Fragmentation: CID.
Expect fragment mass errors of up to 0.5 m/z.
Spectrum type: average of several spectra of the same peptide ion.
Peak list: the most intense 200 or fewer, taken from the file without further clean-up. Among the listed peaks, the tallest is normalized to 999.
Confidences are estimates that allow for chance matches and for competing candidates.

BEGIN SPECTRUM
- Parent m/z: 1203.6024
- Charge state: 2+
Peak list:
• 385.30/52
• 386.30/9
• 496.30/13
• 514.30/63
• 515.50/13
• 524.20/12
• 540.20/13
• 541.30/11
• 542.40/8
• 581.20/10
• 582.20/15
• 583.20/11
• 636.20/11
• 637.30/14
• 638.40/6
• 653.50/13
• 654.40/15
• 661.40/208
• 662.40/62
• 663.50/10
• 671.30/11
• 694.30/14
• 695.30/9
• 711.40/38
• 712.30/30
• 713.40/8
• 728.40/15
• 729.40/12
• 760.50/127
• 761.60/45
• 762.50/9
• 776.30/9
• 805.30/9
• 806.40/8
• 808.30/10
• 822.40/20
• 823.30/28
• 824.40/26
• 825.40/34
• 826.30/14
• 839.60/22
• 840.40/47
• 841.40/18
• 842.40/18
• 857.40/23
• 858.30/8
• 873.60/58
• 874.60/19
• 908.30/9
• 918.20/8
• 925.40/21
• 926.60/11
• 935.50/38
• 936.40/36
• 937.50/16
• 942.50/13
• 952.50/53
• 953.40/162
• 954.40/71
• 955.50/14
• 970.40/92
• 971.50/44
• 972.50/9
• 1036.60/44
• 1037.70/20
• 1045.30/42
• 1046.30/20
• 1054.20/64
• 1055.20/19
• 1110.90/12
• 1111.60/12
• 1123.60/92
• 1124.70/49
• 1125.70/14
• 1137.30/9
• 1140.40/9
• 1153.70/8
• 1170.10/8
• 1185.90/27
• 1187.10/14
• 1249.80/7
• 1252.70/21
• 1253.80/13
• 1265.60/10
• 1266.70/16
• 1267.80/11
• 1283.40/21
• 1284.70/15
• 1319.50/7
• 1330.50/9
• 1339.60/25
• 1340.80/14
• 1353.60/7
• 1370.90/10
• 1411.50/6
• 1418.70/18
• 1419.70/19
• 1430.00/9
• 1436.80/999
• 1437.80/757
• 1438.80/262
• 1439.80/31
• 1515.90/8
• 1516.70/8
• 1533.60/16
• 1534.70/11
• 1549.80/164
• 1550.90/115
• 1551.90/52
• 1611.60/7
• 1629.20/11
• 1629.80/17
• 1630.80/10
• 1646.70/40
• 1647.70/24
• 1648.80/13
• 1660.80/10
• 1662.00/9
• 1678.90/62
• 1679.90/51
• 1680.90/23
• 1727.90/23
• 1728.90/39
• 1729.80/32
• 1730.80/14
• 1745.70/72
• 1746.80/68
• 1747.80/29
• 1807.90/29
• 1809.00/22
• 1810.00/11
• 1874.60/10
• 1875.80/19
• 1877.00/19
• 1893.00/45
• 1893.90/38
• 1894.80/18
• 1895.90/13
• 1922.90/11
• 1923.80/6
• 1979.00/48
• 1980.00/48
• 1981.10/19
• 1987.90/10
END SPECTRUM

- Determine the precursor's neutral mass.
  With 1.00728 as the proton mass, (m/z − 1.00728) × 2 = 2405.190 Da.

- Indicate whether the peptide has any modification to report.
  Nope.

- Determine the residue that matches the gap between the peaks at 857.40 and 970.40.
  For a gap of 113.00, the match is leucine or isoleucine (L/I), with residue mass 113.08.

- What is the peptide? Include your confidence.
  WLQGNEELPSESYLVFEPLR
Confidence: high

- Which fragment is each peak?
  385.30 → y3
386.30 → y3 13C
514.30 → y4
661.40 → y5
662.40 → y5 13C
711.40 → b6-NH3
760.50 → y6
761.60 → y6 13C
840.40 → b7-NH3
841.40 → b7-NH3 13C
857.40 → b7
858.30 → b7 13C
873.60 → y7
874.60 → y7 13C
952.50 → b8-H2O
953.40 → b8-NH3
954.40 → b8-NH3 13C
970.40 → b8
971.50 → b8 13C
1036.60 → y8
1037.70 → y8 13C
1054.20 → y18(2+)
1123.60 → y9
1124.70 → y9 13C
1252.70 → y10
1253.80 → y10 13C
1339.60 → y11
1436.80 → y12
1437.80 → y12 13C
1549.80 → y13
1550.90 → y13 13C
1646.70 → b14
1647.70 → b14 13C
1678.90 → y14
1679.90 → y14 13C
1727.90 → b15-H2O
1728.90 → b15-NH3
1729.80 → b15-NH3 13C
1807.90 → y15
1809.00 → y15 13C
1893.00 → b16
1893.90 → b16 13C
1979.00 → y17
1980.00 → y17 13C

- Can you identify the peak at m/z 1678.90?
  Ion y14 is the peak at m/z 1678.90: the last 14 residues (ELPSESYLVFEPLR), charge 1+.

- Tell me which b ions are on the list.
  b7, b8, b14 and b16.

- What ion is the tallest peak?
  The ion y12 gives the peak at m/z 1436.80; it corresponds to the last 12 residues (PSESYLVFEPLR), charge 1+.